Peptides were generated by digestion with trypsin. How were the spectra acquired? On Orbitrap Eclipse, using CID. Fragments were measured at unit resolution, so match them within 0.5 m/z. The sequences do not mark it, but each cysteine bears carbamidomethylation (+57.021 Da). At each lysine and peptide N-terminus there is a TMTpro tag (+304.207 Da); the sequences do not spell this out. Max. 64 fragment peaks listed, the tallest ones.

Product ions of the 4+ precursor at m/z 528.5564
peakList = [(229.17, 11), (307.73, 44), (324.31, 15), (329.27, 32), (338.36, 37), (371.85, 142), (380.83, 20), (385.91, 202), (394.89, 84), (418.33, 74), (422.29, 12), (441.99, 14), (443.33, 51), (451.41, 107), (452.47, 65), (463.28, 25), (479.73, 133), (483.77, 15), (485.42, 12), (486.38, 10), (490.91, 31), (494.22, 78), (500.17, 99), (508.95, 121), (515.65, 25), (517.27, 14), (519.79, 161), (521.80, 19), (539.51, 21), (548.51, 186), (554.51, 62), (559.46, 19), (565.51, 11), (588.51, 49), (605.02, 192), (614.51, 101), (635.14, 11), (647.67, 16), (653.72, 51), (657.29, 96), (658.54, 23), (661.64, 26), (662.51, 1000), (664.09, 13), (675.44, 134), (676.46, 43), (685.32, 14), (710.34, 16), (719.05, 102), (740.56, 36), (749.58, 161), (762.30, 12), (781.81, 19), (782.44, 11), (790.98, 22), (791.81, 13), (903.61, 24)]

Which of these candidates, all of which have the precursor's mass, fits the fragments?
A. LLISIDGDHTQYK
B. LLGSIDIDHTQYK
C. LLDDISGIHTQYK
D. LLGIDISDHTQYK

Which one? B, LLGSIDIDHTQYK.

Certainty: 0.99
Labelled peaks: 307.73 is y2^2; 371.85 is y3^2; 394.89 is b5^2; 418.33 is b1; 443.33 is b6-18^2; 451.41 is y1; 479.73 is y9^3; 490.91 is y5^2; 500.17 is b7-18^2; 508.95 is b7^2 or y10^3; 539.51 is y6-18^2; 548.51 is y6^2; 588.51 is b3; 605.02 is y7^2; 614.51 is y2; 662.51 is y8^2; 675.44 is b4; 719.05 is y9^2; 740.56 is b11-18^2; 749.58 is b11^2; 790.98 is y11^2; 903.61 is b6